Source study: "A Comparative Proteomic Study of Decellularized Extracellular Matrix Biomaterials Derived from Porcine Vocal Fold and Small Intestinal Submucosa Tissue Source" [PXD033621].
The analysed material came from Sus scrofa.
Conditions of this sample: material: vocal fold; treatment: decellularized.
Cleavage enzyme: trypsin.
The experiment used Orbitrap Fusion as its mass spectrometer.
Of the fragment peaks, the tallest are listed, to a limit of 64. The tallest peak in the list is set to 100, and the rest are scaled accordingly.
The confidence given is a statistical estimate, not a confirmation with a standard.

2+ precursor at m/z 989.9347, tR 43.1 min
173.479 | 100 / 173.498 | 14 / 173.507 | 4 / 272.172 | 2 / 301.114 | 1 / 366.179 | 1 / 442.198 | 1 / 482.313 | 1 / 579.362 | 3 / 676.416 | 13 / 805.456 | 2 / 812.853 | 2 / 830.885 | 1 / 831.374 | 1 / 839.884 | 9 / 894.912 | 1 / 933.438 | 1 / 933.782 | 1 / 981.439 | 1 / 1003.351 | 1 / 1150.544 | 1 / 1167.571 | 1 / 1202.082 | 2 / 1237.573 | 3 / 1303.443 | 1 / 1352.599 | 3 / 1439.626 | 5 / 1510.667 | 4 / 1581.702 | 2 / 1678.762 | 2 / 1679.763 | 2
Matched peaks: 272.172: y(2), 301.114: b(3), 482.313: y(4), 579.362: y(5), 676.416: y(6), 805.456: y(7), 830.885: y(16)-18(2+), 831.374: y(16)-17(2+), 839.884: y(16)(2+), 894.912: y(17)-18(2+), 1150.544: y(10), 1237.573: y(11), 1303.443: b(13), 1352.599: y(12), 1439.626: y(13), 1510.667: y(14), 1581.702: y(15), 1678.762: y(16), 1679.763: y(16) iso1
Ranked matches:
- GDQPAASDSDDDEPPPLPR - 99%
Chemical formula: C81H123N23O35; Share of listed intensity explained: 31%; Taxon: Sus scrofa; Order not fixed by the main ion series: G1-Q3, P16-L17, P18-R19